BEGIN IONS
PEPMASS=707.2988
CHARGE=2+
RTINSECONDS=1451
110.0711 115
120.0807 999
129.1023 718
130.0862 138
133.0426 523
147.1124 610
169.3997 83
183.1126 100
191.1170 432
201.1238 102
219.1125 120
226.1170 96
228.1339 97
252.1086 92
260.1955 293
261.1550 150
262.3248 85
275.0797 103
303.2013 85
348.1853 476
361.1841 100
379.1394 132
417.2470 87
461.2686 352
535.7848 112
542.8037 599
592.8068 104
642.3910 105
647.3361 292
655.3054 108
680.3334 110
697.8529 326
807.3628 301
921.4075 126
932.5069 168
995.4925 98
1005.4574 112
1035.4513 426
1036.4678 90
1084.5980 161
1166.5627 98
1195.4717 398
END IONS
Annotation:
mz,ion
147.1124,y1 +K
261.1550,y2 +N
348.1853,y3 +S
461.2686,y4 +L
647.3361,y6 +GE
807.3628,y7 +C[Carbamidomethyl]
921.4075,y8 +N
1035.4513,y9 +N
1195.4717,y10 +C[Carbamidomethyl]
219.1125,b2 +FA
379.1394,b3 +C[Carbamidomethyl]
129.1023,y1-H2O
130.0862,y1-NH3
191.1170,a2
183.1126,internal LS-H2O
201.1238,internal LS
275.0797,internal C[Carbamidomethyl]N
120.0807,imm(F)
133.0426,imm(C(cam))
Peptide matches:
1. FAC[Carbamidomethyl]NNC[Carbamidomethyl]GELSNK (0.99)
Modified residues: carbamidomethylation on C3 and carbamidomethylation on C6 | Theoretical neutral mass: 1412.5813 Da | Precursor error: +1.2 ppm | Cleavages seen: 9 of 11 | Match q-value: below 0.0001 | From protein: Uncharacterized protein (100113530, A0A7M7M2Q3) | Protein positions: 32-43 | Stretches of unproven order: F1-A2, G7-E8

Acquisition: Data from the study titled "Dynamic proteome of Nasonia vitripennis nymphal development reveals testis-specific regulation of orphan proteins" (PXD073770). Organism: Nasonia vitripennis. The sample was digested using trypsin. Measurements were performed with Q Exactive HF as the instrument.